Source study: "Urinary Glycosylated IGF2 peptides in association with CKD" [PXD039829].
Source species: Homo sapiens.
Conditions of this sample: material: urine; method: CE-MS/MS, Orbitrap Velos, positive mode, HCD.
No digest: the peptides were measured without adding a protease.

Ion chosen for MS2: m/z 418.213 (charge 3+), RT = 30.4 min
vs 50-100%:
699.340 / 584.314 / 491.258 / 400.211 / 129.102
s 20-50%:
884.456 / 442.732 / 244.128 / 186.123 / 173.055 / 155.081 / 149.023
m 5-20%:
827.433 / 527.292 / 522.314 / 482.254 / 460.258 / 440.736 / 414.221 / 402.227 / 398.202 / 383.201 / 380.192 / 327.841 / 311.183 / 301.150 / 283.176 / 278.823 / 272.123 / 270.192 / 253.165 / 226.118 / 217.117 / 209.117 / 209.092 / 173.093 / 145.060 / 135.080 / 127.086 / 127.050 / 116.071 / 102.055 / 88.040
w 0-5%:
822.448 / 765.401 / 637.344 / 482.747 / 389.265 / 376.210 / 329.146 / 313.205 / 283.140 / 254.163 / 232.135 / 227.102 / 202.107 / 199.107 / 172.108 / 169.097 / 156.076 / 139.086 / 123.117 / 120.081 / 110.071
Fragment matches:
- 217.117: y2 +PT
- 527.292: y5 +PRG
- 584.314: y6 +G
- 699.340: y7 +D
- 827.433: y8 +K
- 414.221: y8(2+)
- 884.456: y9 +G
- 442.732: y9(2+)
- 491.258: y10(2+) +P
- 327.841: y10(3+)
- 173.055: b2 +DG
- 272.123: b3 +V
- 102.055: y1-18
- 199.107: y2-18
- 482.254: y10-18(2+)
- 482.747: y10-17(2+)
- 88.040: a1
- 145.060: a2
- 244.128: a3
- 127.086: internal-PG-28
- 155.081: internal-PG
- 186.123: internal-GK
- 254.163: internal-PR
- 283.176: internal-PGK
- 301.150: internal-GKD
- 311.183: internal-GPR
- 398.202: internal-PGKD
Call: DGVPGKDGPRGPT
Estimated probability: 0.99
Modifications: none; Monoisotopic mass: 1251.6208 Da; Share of listed intensity explained: 58%; Bonds covered: 8 of 12; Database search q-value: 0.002; Protein: Collagen alpha-1(III) chain (COL3A1, P02461); Measured neutral mass: 1251.617 Da; Order not fixed by the main ion series: D1-G2, P9-G11, P12-T13